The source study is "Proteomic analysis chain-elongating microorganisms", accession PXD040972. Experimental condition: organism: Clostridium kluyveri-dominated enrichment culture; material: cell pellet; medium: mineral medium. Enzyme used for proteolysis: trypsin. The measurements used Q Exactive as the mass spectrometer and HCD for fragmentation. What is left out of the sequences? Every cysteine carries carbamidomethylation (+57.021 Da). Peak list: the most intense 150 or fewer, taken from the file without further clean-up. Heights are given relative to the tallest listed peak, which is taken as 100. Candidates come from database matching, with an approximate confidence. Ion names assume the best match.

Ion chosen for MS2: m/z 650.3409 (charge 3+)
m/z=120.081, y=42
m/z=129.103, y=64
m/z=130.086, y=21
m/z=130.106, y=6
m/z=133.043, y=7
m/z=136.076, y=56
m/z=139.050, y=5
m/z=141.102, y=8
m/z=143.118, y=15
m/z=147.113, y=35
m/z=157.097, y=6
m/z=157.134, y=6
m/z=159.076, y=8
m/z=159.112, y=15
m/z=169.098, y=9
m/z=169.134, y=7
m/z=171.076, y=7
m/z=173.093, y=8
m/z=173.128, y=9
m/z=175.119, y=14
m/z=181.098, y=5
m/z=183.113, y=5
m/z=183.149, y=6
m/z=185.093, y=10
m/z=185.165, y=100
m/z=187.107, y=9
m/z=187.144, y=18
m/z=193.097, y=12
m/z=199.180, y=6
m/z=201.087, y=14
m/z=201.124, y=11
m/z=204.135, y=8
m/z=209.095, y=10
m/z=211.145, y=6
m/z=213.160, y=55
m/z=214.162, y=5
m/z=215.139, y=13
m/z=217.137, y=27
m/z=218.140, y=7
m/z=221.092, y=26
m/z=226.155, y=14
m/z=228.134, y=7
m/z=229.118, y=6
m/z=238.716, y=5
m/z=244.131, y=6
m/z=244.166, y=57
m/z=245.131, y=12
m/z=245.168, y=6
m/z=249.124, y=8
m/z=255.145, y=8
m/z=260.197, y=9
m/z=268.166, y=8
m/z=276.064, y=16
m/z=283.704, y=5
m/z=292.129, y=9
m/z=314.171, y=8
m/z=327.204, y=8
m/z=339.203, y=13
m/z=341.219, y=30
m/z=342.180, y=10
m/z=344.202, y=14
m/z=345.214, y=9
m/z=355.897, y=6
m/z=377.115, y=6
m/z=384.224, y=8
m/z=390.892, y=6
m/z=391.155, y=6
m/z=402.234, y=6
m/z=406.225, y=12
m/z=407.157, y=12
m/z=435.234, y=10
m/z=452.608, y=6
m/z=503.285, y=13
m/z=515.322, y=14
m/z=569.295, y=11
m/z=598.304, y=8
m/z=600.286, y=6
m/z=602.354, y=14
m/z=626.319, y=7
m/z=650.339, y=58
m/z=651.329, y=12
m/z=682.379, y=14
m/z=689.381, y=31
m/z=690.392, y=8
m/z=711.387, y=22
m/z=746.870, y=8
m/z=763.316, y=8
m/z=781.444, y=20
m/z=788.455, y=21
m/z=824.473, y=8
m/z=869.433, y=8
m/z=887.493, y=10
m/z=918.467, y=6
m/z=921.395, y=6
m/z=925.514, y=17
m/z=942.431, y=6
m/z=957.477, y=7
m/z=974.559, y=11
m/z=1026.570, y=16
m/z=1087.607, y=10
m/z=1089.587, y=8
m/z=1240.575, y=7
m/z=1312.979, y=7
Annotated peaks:
y1+ +K 147.113
y2+ +P 244.166
y3+ +T 345.214
y4+ +G 402.234
y5+ +T 503.285
y6+ +V 602.354
y7+ +S 689.381
y8+ +V 788.455
y10+ +SV 974.559
y11+ +D 1089.587
y14++ +CDK 746.870
y17++ +VMI 918.467
b2+ +IV 213.160
b3+ +M 344.202
y1-H2O+ 129.103
y1-NH3+ 130.086
y2-H2O+ 226.155
y3-H2O+ 327.204
y4-H2O+ 384.224
a2+ 185.165
p+++ 650.339
immonium C(cam) 133.043
y1-H2O+ isotope 130.106
b2+ isotope 214.162
y2+ isotope 245.168
Likeliest peptide: IVMICDKDSVVSVTGTPK
Reliability: 99%
Competing matches: none in contention
PTMs: only the fixed ones | Chemical formula: C83H145N21O28S2 | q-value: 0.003 | Observed mass: 1948.001 Da | Peptide ends: one end was not made by the enzyme | Order not shown by the fragments: C5-K7, S9-V10